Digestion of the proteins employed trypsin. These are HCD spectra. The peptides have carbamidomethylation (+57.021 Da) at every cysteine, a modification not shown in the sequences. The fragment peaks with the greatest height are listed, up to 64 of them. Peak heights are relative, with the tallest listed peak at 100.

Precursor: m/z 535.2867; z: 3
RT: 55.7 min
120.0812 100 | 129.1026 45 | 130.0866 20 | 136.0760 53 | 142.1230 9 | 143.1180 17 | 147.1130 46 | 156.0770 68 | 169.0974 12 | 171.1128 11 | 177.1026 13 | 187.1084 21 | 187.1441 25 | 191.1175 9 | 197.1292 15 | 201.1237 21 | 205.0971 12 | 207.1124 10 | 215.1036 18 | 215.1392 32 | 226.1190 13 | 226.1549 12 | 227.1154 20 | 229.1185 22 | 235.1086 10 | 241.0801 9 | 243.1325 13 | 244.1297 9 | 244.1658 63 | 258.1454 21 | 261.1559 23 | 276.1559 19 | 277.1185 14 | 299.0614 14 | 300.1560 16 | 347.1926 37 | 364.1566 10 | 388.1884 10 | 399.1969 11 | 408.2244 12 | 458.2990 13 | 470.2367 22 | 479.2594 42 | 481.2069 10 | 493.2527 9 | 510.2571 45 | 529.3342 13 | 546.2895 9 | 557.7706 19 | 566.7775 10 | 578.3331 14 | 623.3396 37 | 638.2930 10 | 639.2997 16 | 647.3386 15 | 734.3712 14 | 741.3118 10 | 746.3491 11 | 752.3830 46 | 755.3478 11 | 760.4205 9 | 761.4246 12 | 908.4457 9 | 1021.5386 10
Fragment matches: 156.0770 [y1+ +H]; 227.1154 [y2+ +A]; 399.1969 [y4+ +TA]; 470.2367 [y5+ +A]; 215.1036 [b2+ +VD]; 908.4457 [b9+]; 1021.5386 [b10+ +L]; 187.1084 [a2+]
Best hit: VDLGTHIDGLIATAAH - 80%; else none of these - 20%
Measured neutral mass: 1602.838 Da